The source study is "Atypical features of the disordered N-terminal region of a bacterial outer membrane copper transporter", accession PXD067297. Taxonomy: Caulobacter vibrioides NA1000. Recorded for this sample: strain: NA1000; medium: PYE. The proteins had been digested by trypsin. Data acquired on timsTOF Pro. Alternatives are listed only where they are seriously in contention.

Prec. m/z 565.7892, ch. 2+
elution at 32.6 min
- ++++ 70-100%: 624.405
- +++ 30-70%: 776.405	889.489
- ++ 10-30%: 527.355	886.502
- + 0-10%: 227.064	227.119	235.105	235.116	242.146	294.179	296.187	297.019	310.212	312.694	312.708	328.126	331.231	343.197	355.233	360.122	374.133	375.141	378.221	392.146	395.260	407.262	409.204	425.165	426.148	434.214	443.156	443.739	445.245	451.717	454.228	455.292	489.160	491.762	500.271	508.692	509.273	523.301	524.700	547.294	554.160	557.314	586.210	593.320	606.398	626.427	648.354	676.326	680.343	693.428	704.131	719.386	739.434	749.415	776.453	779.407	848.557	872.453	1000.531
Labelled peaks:
331.231,y3 +LAK
527.355,y5 +PV
624.405,y6 +P
312.708,y6++
739.434,y7 +D
886.502,y8 +F
392.146,b3 +EDF
227.064,b2-H2O
374.133,b3-H2O
489.160,b4-H2O
586.210,b5-H2O
294.179,int PPV
310.212,int PVL
407.262,int PPVL
Candidate peptides:
1. EDFDPPVLAK [very strong, 99%]
Error: -1.5 ppm
Intensity explained: 40%
Cleavages seen: 5 of 9
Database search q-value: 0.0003
From protein: Indole-3-glycerol phosphate synthase (trpC, B8GWP9)
Residues the ladder does not order: E1-D2, P6-V7, L8-K10
Probably mixed in: IQLGATLVC[Carbamidomethyl]R, charge 2, m/z 565.82; its peaks: b3 355.233, y3 434.214, y5 648.354, y6 719.386, y7 776.405, y8 889.489